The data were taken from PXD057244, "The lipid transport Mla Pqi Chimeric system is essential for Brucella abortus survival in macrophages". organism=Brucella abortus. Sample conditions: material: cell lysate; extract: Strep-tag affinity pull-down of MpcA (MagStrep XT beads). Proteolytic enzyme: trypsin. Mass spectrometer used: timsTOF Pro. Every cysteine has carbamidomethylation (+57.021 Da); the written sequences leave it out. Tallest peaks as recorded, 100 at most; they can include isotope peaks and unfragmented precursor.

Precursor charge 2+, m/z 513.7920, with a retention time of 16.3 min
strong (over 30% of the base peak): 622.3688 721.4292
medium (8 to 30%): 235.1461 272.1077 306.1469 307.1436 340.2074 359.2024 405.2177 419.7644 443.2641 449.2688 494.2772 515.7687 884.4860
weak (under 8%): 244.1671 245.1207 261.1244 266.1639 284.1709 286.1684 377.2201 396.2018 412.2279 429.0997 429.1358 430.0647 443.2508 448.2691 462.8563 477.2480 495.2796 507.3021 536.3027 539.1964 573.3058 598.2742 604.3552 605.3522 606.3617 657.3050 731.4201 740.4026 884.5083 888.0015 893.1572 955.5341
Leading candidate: AAYVPLQHK
Assignment confidence: very high, 99%
Mods: none | Chemical formula: C48H75N13O12 | Precursor error: +3.5 ppm | Explained intensity: 46% | Bonds covered: 6 of 8 | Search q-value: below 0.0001 | Observed mass: 1025.569 Da
Ion assignments: 622.37 y5; 721.43 y6; 306.15 b3; 405.22 b4; 284.17 y2; 605.35 y5-NH3; 955.53 y8; 377.22 a4; 412.23 y3; 507.30 y4-H2O; 884.51 y7